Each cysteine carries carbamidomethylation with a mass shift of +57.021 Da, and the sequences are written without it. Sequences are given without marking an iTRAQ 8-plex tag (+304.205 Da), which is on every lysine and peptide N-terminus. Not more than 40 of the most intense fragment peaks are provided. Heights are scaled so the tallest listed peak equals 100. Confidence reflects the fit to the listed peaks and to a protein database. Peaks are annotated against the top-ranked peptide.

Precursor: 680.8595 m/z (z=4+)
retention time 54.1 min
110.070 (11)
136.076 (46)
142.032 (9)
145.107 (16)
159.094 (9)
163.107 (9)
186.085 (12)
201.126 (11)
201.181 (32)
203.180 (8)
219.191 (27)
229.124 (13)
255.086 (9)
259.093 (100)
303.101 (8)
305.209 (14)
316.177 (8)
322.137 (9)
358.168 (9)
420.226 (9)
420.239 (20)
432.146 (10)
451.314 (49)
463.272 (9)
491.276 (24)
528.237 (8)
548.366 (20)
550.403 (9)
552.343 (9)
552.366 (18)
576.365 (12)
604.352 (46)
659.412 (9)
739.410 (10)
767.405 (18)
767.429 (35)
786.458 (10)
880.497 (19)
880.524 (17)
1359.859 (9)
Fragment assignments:
451.314	y1+
136.076	imm(Y)
604.352	b3+
767.429	b4+
491.276	b2+
420.239	b1+
880.497	b5+
552.366	y2+
305.209	tag ion
576.365	a3+
786.458	y4+
463.272	a2+
Rank 1: DALYLIDIGQNDIADSFTK, 90%
PTMs: only the fixed ones; Elemental formula: C108[13C]14H194N28[15N]2O39; Theoretical neutral mass: 2719.4530 Da; Mass error: -16.2 ppm; Explained intensity: 41%; Cleavages seen: 8 of 18; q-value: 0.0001; Observed mass: 2719.409 Da

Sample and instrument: Species: Arachis hypogaea. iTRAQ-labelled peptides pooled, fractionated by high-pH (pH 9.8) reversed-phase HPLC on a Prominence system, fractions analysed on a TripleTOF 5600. Recorded for this sample: run type: fraction series; material: shell; extract: high-pH reversed-phase peptide fraction; itraq channels: mixed treatment conditions. Enzymatic digestion was performed using trypsin. Measurements were performed with TripleTOF 5600 as the instrument.